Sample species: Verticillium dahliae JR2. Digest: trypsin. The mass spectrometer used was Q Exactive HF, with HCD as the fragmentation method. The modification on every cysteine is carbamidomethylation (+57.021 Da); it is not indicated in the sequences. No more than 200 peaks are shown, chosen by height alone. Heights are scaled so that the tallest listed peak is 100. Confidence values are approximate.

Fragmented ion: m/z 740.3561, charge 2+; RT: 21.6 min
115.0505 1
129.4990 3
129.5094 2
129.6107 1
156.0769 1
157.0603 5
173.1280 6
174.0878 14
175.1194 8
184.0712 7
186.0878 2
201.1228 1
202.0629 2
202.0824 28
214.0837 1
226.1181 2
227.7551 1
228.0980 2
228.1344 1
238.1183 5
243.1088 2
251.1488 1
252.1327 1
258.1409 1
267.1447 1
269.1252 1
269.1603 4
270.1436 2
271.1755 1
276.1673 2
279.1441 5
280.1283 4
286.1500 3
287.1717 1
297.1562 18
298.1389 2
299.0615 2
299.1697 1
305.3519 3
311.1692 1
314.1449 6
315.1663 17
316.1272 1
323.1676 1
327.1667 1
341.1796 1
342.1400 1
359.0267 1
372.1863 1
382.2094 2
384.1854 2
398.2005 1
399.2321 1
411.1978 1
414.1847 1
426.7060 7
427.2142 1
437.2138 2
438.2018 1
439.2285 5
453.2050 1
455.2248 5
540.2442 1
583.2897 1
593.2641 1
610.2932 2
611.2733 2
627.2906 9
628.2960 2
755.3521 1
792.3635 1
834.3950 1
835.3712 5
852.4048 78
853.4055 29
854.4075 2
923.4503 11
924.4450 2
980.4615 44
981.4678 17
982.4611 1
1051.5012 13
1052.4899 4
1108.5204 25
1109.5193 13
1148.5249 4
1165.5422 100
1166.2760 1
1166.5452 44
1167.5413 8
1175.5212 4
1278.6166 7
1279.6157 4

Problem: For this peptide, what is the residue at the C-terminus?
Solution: That is arginine (R).

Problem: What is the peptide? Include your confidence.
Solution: NSIGGAGAPQGMYTR
Probability correct: 99%

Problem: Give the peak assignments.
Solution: 115.0505 internal GG, 173.1280 internal SI-28, 174.0878 a2, 175.1194 y1, 184.0712 b2-18, 186.0878 internal QG, 201.1228 internal SI, 202.0824 b2, 226.1181 internal PQ, 228.1344 internal IGG, 243.1088 internal GGAG, 276.1673 y2, 287.1717 a3, 297.1562 b3-18, 298.1389 b3-17, 299.1697 internal IGGA, 315.1663 b3, 372.1863 b4, 411.1978 b5-18, 426.7060 y7^2, 439.2285 y3, 540.2442 b7-17, 610.2932 b8-18, 611.2733 b8-17, 627.2906 y5, 628.2960 y5 iso1, 755.3521 y6, 834.3950 y7-18, 835.3712 y7-17, 852.4048 y7, 853.4055 y7 iso1, 854.4075 y7 iso2, 923.4503 y8, 980.4615 y9, 981.4678 y9 iso1, 1051.5012 y10, 1108.5204 y11, 1109.5193 y11 iso1, 1148.5249 y12-17, 1165.5422 y12, 1166.5452 y12 iso1, 1167.5413 y12 iso2, 1278.6166 y13, 1279.6157 y13 iso1